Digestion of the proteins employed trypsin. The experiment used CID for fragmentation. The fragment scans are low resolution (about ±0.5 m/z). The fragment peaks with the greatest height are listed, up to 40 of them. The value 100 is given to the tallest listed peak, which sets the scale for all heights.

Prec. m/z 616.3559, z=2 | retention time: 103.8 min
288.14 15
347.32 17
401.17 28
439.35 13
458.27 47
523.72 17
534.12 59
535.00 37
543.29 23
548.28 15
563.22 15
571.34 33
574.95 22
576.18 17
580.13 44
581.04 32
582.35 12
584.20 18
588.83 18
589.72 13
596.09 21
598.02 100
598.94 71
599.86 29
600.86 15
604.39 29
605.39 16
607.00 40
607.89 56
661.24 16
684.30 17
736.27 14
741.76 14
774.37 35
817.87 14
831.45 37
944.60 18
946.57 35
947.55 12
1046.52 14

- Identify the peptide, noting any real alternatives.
  DAVDFLIGLLR (confidence 99%)

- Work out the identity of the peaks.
  m/z 288.14: y2
m/z 401.17: b4 or y3
m/z 458.27: y4
m/z 548.28: b5
m/z 571.34: y5
m/z 607.00: prec-H2O²⁺
m/z 661.24: b6
m/z 684.30: y6
m/z 774.37: b7
m/z 831.45: y7
m/z 944.60: b9
m/z 946.57: y8
m/z 947.55: y8 iso1

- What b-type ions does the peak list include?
  b5, b6, b7 and b9.